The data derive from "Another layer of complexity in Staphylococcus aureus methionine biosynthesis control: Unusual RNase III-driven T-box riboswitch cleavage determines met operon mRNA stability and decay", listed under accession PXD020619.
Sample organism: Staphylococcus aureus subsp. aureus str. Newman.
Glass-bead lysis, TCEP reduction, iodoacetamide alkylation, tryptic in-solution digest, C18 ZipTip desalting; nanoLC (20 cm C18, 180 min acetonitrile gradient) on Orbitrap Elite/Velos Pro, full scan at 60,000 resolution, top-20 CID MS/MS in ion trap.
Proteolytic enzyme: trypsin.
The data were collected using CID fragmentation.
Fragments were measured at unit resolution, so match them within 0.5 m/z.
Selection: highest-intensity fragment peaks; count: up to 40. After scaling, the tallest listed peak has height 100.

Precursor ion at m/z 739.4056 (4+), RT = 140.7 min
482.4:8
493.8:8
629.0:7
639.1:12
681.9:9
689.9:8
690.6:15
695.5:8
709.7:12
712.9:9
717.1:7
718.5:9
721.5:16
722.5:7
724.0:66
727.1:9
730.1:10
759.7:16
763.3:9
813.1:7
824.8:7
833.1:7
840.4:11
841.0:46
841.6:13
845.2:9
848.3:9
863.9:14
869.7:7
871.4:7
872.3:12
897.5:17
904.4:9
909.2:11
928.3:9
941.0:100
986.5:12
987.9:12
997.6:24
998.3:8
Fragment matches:
m/z 639.1: y11++
m/z 695.5: y12++
m/z 724.0: y13++
m/z 759.7: y14++
m/z 841.0: y15++
m/z 848.3: b8
m/z 863.9: y24+++
m/z 897.5: y16++
m/z 941.0: y17++
m/z 997.6: y18++
Call: DNK(+8.01)PGITNLISIYAGLTDMPIK(+8.01)DIEAK(+8.01)
Conf.: probable
Chemical formula: C112[13C]18H216N26[15N]6O42S
Precursor error: +1.2 ppm
Bond coverage: 10 of 26
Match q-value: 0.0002
Measured neutral mass: 2953.593 Da